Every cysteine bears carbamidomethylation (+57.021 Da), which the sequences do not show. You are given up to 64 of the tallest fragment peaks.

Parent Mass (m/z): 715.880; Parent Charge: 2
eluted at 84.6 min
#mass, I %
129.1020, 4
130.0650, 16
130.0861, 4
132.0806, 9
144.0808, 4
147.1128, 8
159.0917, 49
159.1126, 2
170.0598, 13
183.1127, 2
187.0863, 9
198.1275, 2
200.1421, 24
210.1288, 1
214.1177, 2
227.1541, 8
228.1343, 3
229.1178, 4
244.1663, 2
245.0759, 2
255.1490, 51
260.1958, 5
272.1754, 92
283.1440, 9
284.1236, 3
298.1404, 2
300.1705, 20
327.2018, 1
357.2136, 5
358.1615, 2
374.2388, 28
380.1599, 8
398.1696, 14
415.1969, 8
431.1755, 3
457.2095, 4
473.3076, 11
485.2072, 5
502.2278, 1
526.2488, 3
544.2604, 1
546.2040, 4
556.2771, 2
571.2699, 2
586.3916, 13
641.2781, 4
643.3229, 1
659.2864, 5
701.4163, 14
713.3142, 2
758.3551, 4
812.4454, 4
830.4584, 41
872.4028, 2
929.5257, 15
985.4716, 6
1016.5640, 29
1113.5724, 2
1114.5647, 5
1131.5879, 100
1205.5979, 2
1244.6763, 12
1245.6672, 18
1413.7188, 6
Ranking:
#1 WLDSVEDLVNIK | 0.99
Calculated mass: 1429.7453 Da
Explained intensity: 66%
Bonds covered: 11 of 11
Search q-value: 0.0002
Protein: Male fertility factor kl5 (kl-5, Q5LJN5)
Observed mass: 1429.745 Da
Order not shown by the fragments: none
Peak assignments: 129.1020 = y1-H2O, 130.0861 = y1-NH3, 147.1128 = y1, 159.0917 = immonium W, 214.1177 = internal VN, 228.1343 = internal NI, 229.1178 = internal LD, 245.0759 = internal ED, 260.1958 = y2, 272.1754 = a2, 300.1705 = b2, 327.2018 = internal LVN, 357.2136 = y3-NH3, 358.1615 = internal EDL, 374.2388 = y3, 415.1969 = b3, 431.1755 = internal DSVE, 473.3076 = y4, 502.2278 = b4, 586.3916 = y5, 701.4163 = y6, 812.4454 = y7-H2O, 830.4584 = y7, 929.5257 = y8, 1016.5640 = y9, 1113.5724 = y10-H2O, 1114.5647 = y10-NH3, 1131.5879 = y10, 1244.6763 = y11

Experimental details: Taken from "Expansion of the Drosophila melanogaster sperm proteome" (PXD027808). The sample derives from Drosophila melanogaster. Sperm in LDS buffer with reducing agent, 1D SDS-PAGE, in-gel trypsin digestion; nano C18 EASY-spray column, 120 min acetonitrile gradient; Q Exactive, data-dependent Top 20 MS/MS. Recorded for this sample: strain: w1118; material: sperm from seminal vesicles; time: 7 days old; medium: cornmeal medium. The peptides result from digestion with trypsin. Measurements were performed with Q Exactive as the instrument.